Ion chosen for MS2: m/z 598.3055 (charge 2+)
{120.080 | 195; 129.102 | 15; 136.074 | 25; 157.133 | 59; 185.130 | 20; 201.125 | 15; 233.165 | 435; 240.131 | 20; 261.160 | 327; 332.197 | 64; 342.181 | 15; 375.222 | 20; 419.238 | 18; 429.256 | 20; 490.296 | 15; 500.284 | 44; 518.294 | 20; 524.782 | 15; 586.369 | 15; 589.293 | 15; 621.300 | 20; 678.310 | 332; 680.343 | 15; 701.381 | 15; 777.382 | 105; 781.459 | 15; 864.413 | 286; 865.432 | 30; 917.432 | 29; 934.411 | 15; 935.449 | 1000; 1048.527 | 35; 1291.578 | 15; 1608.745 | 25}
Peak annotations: y3 +DLK 375.222, y5 +MD 621.300, y6 +G 678.310, y7 +V 777.382, y8 +S 864.413, y9 +A 935.449, y10 +L 1048.527, b2 +FL 261.160, b3 +A 332.197, b5 +SV 518.294, y1-H2O 129.102, y9-H2O 917.432, b5-H2O 500.284, a2 233.165, precursor-H2O(2+) 589.293, internal LA-CO 157.133, internal LA 185.130, Imm-F 120.080
Proposed sequence: FLASVGMDDLK (confidence 99%)
Formula: C53H86N12O17S
Calculated monoisotopic mass: 1194.5955 Da
Bonds covered: 7 of 10
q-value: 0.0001
Order not fixed by the main ion series: M7-D8, D9-K11

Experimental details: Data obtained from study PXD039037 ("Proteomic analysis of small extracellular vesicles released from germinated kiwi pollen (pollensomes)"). The sample analysed here came from Actinidia chinensis. Recorded for this sample: material: extracellular vesicles from pollen; treatment: germinated pollen; medium: germination medium (10% sucrose, boric acid, calcium nitrate). Proteolysis was carried out with trypsin. The instrument was TripleTOF 6600.